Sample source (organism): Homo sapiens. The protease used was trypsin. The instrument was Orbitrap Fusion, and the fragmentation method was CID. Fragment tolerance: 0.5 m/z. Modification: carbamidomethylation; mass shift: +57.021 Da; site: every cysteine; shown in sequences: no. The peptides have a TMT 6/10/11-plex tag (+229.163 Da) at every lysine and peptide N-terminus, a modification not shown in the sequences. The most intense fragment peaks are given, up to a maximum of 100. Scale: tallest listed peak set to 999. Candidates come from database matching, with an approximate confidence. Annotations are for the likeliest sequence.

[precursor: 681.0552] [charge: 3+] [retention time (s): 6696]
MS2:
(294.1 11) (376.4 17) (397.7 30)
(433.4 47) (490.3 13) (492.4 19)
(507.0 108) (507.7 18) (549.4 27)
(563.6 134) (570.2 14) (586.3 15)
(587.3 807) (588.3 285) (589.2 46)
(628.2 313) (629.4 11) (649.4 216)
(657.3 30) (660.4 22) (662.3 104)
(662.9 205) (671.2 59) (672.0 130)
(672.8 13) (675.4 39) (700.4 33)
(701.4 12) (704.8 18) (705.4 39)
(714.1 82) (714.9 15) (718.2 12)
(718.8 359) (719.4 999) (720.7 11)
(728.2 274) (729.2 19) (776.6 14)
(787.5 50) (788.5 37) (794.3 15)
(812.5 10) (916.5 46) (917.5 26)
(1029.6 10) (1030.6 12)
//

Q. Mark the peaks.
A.
ion	m/z
y3	587.3
y4	700.4
y5	787.5
y6	916.5
y7	1029.6
b4	657.3
b5++	397.7
b6++	433.4
b7++	507.0
b8++	563.6
b9++	628.2
b10++	671.2
b11++	728.2
b10-H2O++	662.3
b11-H2O++	718.8
y3 isotope	588.3
y4 isotope	701.4
y6 isotope	917.5

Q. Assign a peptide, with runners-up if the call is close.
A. EANIHAFIESLPNK
Probability correct: 99%

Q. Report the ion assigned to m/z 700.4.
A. What appears at m/z 700.4 is y4, namely the last 4 residues (LPNK), charge 1+.

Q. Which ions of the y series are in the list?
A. y3, y4, y5, y6 and y7.

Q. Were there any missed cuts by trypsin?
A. There are none.